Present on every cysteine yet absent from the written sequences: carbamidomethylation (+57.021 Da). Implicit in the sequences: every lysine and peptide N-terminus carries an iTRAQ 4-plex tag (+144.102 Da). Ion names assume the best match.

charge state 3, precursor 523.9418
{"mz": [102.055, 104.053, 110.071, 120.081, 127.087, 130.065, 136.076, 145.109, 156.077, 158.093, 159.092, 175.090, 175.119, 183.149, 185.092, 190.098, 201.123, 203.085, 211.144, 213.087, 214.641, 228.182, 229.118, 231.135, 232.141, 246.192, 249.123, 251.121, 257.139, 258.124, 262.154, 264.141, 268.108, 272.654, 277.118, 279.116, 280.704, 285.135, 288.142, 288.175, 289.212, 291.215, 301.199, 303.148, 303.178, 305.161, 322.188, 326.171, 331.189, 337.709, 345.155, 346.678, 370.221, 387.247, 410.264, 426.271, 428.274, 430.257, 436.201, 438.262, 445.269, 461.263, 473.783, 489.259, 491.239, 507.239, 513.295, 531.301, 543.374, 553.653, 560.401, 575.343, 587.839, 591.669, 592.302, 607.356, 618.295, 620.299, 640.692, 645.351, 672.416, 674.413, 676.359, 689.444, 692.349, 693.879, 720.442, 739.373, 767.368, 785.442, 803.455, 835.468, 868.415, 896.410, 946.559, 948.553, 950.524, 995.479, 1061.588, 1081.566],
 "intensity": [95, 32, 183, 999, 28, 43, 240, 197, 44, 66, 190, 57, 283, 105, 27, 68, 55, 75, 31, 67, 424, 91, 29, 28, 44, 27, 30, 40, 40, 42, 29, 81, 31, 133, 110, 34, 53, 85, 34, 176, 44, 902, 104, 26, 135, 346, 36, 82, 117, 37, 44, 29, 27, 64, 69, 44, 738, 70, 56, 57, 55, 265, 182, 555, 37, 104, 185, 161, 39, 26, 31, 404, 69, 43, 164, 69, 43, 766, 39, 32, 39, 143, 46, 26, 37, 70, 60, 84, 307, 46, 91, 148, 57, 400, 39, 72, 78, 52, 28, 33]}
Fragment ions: imm(E) (102.06); imm(M) (104.05); imm(H) (110.07); imm(F) (120.08); tag ion (145.11); imm(W) (159.09); internal EV-28 (201.12); y2^2 (214.64); internal EV (229.12); b1 (232.14); internal FE-28 (249.12); internal MF-28 (251.12); internal FH-28 (257.14); internal AW (258.12); internal FE (277.12); internal MF (279.12); internal FH (285.14); y3^2 (288.18); y1 (291.22); b2 (303.18); y4^2 (337.71); y2-18 (410.26); y2 (428.27); a3 (461.26); b3 (489.26); y3 (575.34); a4 (592.30); b4 (620.30); y4 (674.41); a5 (739.37); b5 (767.37); y5-18 (785.44); y5 (803.46); a6 (868.42); b6 (896.41); y6 (950.52); b7 (995.48); y7 (1081.57)
ID: SAWMFEVFHK (high)
Chemical formula: C70[13C]6H108N16[15N]2O16S | Theoretical neutral mass: 1568.8053 Da | Precursor mass error: -1.1 ppm | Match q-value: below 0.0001 | Precursor neutral mass: 1568.804 Da | Order taken from the database: none

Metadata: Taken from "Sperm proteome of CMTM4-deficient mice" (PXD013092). Taxon: Mus musculus. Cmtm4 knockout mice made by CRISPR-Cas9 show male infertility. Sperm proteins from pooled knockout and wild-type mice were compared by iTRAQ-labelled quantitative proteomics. Conditions of this sample: material: sperm; itraq mix: Cmtm4 knockout and wild type. Digested with trypsin. Measurements were performed with Q Exactive as the instrument.